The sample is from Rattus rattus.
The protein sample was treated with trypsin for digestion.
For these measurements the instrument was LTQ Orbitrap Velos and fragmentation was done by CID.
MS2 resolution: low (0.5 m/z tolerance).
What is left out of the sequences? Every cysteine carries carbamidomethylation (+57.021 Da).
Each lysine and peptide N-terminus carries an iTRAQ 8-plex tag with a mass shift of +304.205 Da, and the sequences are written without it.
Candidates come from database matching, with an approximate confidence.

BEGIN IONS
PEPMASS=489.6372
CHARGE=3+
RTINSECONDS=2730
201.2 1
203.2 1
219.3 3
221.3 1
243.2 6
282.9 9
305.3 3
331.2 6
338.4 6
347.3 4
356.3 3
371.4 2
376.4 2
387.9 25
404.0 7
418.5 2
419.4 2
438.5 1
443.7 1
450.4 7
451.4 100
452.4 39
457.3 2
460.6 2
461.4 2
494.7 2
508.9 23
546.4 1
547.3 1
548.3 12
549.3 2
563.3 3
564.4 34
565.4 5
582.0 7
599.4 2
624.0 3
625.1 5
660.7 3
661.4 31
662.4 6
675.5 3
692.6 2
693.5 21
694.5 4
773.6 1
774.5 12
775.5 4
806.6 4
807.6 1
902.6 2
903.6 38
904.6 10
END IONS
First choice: NELLEIK (45%) / NEILELK (45%)
I/L variants: identical fragment masses.
Fragment matches under the best match: 282.9: y2(2+); 347.3: y3(2+); 387.9: b4(2+); 404.0: y4(2+); 451.4: y1; 508.9: b6(2+); 548.3: b2; 549.3: b2+i; 564.4: y2; 565.4: y2+i; 661.4: b3; 662.4: b3+i; 675.5: y3-18; 693.5: y3; 694.5: y3+i; 774.5: b4; 775.5: b4+i; 806.6: y4; 807.6: y4+i; 903.6: b5; 904.6: b5+i